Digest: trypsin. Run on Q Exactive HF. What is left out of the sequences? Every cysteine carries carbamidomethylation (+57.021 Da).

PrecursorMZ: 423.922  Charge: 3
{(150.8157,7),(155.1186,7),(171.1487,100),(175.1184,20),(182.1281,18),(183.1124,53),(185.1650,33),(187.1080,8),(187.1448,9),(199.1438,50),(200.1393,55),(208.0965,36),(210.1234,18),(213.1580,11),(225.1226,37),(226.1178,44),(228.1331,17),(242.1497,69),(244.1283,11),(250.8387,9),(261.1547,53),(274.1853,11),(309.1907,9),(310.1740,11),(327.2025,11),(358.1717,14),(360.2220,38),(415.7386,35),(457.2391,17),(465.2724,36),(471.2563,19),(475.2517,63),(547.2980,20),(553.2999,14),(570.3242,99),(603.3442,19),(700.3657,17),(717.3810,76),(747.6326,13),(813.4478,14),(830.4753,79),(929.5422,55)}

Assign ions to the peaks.
y2 261.1547, y3 360.2220, y4 475.2517, y5 603.3442, y6 717.3810, y7 830.4753, y7 2+ 415.7386, y8 929.5422, y8 2+ 465.2724, b2 242.1497, y2-NH3 244.1283, y4-H2O 457.2391, y6-NH3 700.3657, y7-NH3 813.4478, y10-NH3 2+ 570.3242, b2-NH3 225.1226, internal VV-CO 171.1487, internal VL-CO 185.1650, internal VV 199.1438, internal QV-CO 200.1393, internal VL 213.1580, internal QV 228.1331, internal QVV 327.2025, internal NKD 358.1717, internal LNKD 471.2563

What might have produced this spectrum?
LQVVLNKDVNK
ID confidence: very high
Alternative assignments: n/a

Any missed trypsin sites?
Missed sites: 1, after K7.

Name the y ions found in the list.
y2, y3, y4, y5, y6, y7 and y8.

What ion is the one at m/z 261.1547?
The m/z 261.1547 peak is y2, meaning the last 2 residues (NK), charge 1+.